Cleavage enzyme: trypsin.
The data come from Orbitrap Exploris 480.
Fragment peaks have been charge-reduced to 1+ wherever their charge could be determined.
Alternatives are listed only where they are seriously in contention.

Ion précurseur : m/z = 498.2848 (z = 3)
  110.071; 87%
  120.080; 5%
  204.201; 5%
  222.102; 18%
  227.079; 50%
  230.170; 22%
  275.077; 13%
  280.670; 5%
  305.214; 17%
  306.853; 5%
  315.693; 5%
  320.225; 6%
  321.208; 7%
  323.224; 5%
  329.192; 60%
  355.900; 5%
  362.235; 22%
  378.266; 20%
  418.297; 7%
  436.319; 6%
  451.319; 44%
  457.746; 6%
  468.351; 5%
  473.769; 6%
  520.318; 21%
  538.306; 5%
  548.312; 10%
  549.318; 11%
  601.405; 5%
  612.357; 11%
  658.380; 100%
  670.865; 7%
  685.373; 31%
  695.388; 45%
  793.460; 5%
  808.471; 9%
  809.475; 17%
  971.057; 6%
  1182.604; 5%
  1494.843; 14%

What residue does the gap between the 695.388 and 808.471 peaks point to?
Gap of 113.083 observed, consistent with residue mass 113.084 for leucine or isoleucine (L/I).

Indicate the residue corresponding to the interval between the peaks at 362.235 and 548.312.
That is a gap of 186.077, so it matches tryptophan (W) (residue mass 186.079).

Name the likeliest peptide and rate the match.
(+304.21)-GWHLDEK(+304.21)
Match confidence: fairly high

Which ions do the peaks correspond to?
110.071 [immonium H], 305.214 [intact tag], 362.235 [b1], 451.319 [y1], 520.318 [a2], 548.312 [b2], 685.373 [b3], 695.388 [y3], 808.471 [y4]

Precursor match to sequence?
m/z calculated: 498.2850. Resulting error: -0.4 ppm.

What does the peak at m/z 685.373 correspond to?
For m/z 685.373, the assignment is b3: the first 3 residues (GWH), charge 1+.

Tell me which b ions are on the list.
b1, b2 and b3.